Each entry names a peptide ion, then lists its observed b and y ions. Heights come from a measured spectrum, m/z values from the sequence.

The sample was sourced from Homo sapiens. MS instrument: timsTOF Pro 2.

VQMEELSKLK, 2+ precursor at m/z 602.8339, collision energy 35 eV
* 228.134 -> 100 <b2>
* 260.197 -> 38 <y2>
* 388.292 -> 19 <y3>
* 475.324 -> 47 <y4>
* 588.408 -> 49 <y5>
* 717.451 -> 57 <y6>
* 846.493 -> 62 <y7>
* 977.534 -> 73 <y8>
* 1058.555 -> 19 <b9>
* 1105.592 -> 18 <y9>

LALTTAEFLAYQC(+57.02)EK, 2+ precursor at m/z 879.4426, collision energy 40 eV
* 298.213 -> 46 <b3>
* 399.260 -> 58 <b4>
* 436.186 -> 53 <y3>
* 500.308 -> 43 <b5>
* 564.245 -> 50 <y4>
* 571.345 -> 56 <b6>
* 700.388 -> 28 <b7>
* 727.308 -> 100 <y5>
* 798.345 -> 74 <y6>
* 847.456 -> 58 <b8>
* 911.429 -> 17 <y7>
* 960.540 -> 11 <b9>
* 1031.577 -> 28 <b10>
* 1058.498 -> 12 <y8>
* 1187.540 -> 84 <y9>
* 1194.641 -> 35 <b11>
* 1258.577 -> 49 <y10>
* 1359.625 -> 38 <y11>
* 1460.673 -> 59 <y12>
* 1573.757 -> 66 <y13>

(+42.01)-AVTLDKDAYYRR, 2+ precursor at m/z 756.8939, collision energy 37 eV
* 314.171 -> 39 <b3>
* 728.384 -> 30 <y5>
* 785.404 -> 100 <b7>
* 843.411 -> 67 <y6>
* 856.441 -> 37 <b8>
* 971.506 -> 63 <y7>
* 1182.568 -> 31 <b10>
* 1199.617 -> 77 <y9>
* 1300.664 -> 51 <y10>
* 1338.669 -> 31 <b11>

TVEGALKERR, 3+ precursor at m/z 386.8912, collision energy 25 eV
* 294.682 -> 35 <y4^2+>
* 331.220 -> 10 <y2>
* 351.224 -> 100 <y5^2+>
* 386.743 -> 63 <y6^2+>
* 415.254 -> 59 <y7^2+>
* 460.263 -> 35 <y3>
* 479.775 -> 92 <y8^2+>
* 529.309 -> 9 <y9^2+>
* 588.358 -> 38 <y4>
* 701.442 -> 33 <y5>
* 828.446 -> 42 <b8>
* 829.500 -> 9 <y7>